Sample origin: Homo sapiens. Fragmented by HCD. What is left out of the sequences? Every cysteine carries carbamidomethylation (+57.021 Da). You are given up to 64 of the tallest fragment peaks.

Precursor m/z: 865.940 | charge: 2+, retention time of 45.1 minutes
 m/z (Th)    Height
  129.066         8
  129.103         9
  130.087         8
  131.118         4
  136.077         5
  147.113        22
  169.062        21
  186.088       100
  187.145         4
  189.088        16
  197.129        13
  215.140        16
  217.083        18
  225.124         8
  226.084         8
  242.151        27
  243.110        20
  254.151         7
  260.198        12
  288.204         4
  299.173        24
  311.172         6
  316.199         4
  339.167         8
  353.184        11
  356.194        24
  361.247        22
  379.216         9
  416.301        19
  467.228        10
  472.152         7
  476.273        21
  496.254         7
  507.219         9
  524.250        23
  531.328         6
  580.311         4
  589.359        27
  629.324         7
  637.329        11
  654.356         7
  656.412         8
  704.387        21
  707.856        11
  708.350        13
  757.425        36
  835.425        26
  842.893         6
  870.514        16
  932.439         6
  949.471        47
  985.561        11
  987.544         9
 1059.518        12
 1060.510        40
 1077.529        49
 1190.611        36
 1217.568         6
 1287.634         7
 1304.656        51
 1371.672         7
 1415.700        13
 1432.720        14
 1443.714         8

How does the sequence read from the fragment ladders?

For the precursor at m/z 865.940 in charge state 2+, the neutral mass is 1729.865 Da.

y ions in order from the C-terminus, measured from water plus a proton (19.018):
y1 147.113: +128.095 = K
y2 260.198: +113.085 = L/I
y3 361.247: +101.049 = T
y4 476.273: +115.026 = D
y5 589.359: +113.086 = L/I
y6 704.387: +115.028 = D
y7 835.425: +131.038 = M
y8 949.471: +114.046 = N
y9 1077.529: +128.058 = Q
y10 1190.611: +113.082 = L/I
y11 1304.656: +114.045 = N
y12 1432.720: +128.064 = Q
From: last y ion; to: whole peptide (MH+); difference: 298.15 = a stretch of undetermined residues

Take a proton (1.007) as the start and read the b series from the N-terminus:
b2 186.088: +185.081 = a gap (could be A + N, or G + Q, in either order)
b3 299.173: +113.085 = L/I
b ion 654.356: +355.183 = a stretch of undetermined residues

These steps get as far as <185.081>LQNLQNMDLDTLK, leaving the gaps open. Each L may be isoleucine.

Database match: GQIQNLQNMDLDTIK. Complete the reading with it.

GQ accounts for the 185.081 gap (calc. 185.080).
Total: 1729.867 Da calculated, 1729.865 Da from the precursor.

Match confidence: very likely
Peak assignments: 147.113 is y1+; 260.198 is y2+; 361.247 is y3+; 476.273 is y4+; 589.359 is y5+; 704.387 is y6+; 835.425 is y7+; 949.471 is y8+; 1077.529 is y9+; 1190.611 is y10+; 1304.656 is y11+; 1432.720 is y12+; 186.088 is b2+; 299.173 is b3+; 654.356 is b6+; 129.103 is y1-H2O+; 130.087 is y1-NH3+; 932.439 is y8-NH3+; 1059.518 is y9-H2O+; 1060.510 is y9-NH3+; 1287.634 is y11-NH3+; 1415.700 is y12-NH3+; 707.856 is y12-H2O++; 708.350 is y12-NH3++; 169.062 is b2-NH3+; 524.250 is b5-NH3+; 637.329 is b6-NH3+; 187.145 is internal-TI-CO; 189.088 is internal-DT-CO; 197.129 is internal-TI-H2O; 215.140 is internal-TI; 217.083 is internal-DT; 242.151 is internal-QI; 243.110 is internal-QN; 356.194 is internal-IQN